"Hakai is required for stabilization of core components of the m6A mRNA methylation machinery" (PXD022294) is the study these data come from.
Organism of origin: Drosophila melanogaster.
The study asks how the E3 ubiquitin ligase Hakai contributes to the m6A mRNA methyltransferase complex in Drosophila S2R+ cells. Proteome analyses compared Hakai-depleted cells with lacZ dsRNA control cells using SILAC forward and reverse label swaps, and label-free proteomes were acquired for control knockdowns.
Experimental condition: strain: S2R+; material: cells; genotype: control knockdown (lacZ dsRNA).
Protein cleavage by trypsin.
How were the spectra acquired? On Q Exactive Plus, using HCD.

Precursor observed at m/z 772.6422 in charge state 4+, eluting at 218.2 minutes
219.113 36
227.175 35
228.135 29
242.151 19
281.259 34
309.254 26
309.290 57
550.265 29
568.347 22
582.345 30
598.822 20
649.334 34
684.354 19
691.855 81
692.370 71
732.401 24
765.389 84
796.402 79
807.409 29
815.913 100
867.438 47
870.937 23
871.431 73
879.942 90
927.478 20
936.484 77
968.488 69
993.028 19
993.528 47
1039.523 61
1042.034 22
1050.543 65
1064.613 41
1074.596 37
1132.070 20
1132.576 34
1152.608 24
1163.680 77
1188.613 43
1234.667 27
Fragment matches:
y10++: 598.822
y12++: 691.855
y13++: 765.389
y14++: 815.913
y15++: 879.942
y16++: 936.484
y17++: 993.028
y18++: 1050.543
y19++: 1132.070
y20++: 1188.613
b2: 219.113
y15-H2O++: 870.937
y15-NH3++: 871.431
y16-H2O++: 927.478
y18-NH3++: 1042.034
b8-H2O: 807.409
int. IL: 227.175
int. LQ: 242.151
y19++ isotope: 1132.576
Candidate sequences:
1. AFYSSGVLYDILQTFGELSEEALHNRK (0.90)
PTMs: none
Chemical formula: C140H211N35O44
Explained intensity: 50%
Precursor neutral mass: 3086.540 Da
Stretches of unproven order: A1-F2, Y3-V7, G16-E17, L18-K27